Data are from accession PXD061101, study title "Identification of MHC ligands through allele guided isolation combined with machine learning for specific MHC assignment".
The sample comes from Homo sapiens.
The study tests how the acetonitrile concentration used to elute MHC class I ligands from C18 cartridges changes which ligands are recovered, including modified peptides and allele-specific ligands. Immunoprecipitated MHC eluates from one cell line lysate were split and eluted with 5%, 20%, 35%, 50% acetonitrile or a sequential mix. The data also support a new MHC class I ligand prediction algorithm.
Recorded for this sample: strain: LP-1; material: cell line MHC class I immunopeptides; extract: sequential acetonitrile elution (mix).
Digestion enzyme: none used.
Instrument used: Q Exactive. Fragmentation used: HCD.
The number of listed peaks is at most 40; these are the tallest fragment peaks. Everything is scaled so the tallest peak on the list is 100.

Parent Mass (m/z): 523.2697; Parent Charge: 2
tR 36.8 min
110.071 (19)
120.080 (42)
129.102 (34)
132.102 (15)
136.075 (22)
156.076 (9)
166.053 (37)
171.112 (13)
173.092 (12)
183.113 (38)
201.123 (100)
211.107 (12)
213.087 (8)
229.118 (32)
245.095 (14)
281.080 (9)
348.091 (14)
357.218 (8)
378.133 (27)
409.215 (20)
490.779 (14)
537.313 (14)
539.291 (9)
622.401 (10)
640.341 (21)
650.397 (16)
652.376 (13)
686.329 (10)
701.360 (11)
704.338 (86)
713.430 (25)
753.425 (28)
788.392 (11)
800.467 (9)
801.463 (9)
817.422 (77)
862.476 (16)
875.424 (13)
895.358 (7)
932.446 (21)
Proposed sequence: EVIGRLPDM(ox) (prob. 99%)
Molecular formula: C44H76N12O15S
Calculated monoisotopic mass: 1044.5274 Da
Precursor error: -2.4 ppm
Protein: Protein O-glucosyltransferase 1 (POGLUT1, Q8NBL1)
Location: 117-125
Organism: Homo sapiens
Neutral mass: 1044.525 Da
Residues the ladder does not order: E1-V2, G4-L6
Matched peaks:
110.071 (19) = ?
120.080 (42) = ?
129.102 (34) = ?
132.102 (15) = ?
136.075 (22) = ?
156.076 (9) = ?
166.053 (37) = y1+
171.112 (13) = int IG
173.092 (12) = ?
183.113 (38) = ?
201.123 (100) = a2+
211.107 (12) = b2-H2O+
213.087 (8) = int PD
229.118 (32) = b2+
245.095 (14) = ?
281.080 (9) = y2+
348.091 (14) = ?
357.218 (8) = ?
378.133 (27) = y3+
409.215 (20) = y7++
490.779 (14) = ?
537.313 (14) = b5-H2O+
539.291 (9) = ?
622.401 (10) = ?
640.341 (21) = y6-CH4SO+
650.397 (16) = b6-H2O+
652.376 (13) = ?
686.329 (10) = y6-H2O+
701.360 (11) = ?
704.338 (86) = y6+
713.430 (25) = ?
753.425 (28) = y7-CH4SO+
788.392 (11) = ?
800.467 (9) = ?
801.463 (9) = ?
817.422 (77) = y7+
862.476 (16) = b8-H2O+
875.424 (13) = ?
895.358 (7) = ?
932.446 (21) = ?